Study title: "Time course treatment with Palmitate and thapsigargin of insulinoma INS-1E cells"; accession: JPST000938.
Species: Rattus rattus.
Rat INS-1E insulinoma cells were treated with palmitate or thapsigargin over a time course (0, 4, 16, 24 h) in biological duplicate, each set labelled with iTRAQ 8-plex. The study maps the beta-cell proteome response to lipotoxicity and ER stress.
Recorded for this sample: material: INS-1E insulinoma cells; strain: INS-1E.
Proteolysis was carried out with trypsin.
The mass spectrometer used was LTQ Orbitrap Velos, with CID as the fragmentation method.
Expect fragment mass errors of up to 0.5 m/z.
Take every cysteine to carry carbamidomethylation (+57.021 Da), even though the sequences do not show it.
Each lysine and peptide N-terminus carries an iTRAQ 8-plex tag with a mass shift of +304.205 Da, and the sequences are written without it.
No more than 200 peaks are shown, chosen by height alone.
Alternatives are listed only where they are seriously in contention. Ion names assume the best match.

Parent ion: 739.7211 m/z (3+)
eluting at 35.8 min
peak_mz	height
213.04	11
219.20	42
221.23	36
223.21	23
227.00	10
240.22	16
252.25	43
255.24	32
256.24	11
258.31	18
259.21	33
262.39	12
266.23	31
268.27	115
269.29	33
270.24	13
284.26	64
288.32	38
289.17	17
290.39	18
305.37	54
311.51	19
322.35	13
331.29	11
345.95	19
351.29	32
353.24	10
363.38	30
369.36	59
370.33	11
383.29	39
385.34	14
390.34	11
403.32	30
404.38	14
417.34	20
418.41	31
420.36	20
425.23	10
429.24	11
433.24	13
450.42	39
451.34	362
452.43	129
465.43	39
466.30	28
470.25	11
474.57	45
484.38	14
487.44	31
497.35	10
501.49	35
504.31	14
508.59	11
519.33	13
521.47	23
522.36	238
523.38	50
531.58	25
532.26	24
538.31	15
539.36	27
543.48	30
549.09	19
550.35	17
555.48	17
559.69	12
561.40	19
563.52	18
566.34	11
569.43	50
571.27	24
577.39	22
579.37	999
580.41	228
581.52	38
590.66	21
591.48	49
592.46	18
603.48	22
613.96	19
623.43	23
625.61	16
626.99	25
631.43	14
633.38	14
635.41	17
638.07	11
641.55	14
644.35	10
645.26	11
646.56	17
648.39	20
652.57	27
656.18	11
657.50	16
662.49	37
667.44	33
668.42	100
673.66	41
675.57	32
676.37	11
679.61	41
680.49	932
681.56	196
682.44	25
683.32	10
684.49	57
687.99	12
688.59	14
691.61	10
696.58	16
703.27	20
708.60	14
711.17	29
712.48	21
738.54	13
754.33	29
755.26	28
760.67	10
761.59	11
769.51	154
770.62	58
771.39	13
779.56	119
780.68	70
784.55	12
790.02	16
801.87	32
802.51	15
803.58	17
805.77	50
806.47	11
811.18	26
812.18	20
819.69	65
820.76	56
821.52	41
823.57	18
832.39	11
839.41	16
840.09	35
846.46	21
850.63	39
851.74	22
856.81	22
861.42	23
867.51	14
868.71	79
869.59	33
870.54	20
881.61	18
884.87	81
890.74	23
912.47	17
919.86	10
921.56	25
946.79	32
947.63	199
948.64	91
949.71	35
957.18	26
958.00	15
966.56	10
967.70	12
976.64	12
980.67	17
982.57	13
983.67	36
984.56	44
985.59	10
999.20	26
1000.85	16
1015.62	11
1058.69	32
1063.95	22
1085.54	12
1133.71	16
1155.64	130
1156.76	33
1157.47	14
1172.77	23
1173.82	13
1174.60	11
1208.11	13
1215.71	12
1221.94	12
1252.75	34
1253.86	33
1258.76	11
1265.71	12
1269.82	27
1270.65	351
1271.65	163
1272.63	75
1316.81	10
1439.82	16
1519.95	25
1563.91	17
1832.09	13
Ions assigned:
579.37 → y3
680.49 → y4
451.34 → y1
1270.65 → b9
522.36 → y2
580.41 → y3 iso1
947.63 → y7
681.56 → y4 iso1
1271.65 → b9 iso1
769.51 → b12^2
1155.64 → b8
452.43 → y1 iso1
779.56 → y5
668.42 → b3
948.64 → y7 iso1
780.68 → y5 iso1
684.49 → b10^2
523.38 → y2 iso1
850.63 → y6
662.49 → y4-H2O
983.67 → b6
1156.76 → b8 iso1
539.36 → b2
851.74 → y6 iso1
First choice: M[+15.9949]SESLDTADPAVTGAK [99%]
Formula: C79[13C]14H157N23[15N]2O34S
Explained intensity: 53%
Cleavages seen: 11 of 15
Protein: Ras-related protein Rab-3A (Rab3a, P63012)
Residues: 187-202
Precursor neutral mass: 2216.141 Da
Stretches of unproven order: M1-S2, S4-D6, T7-A8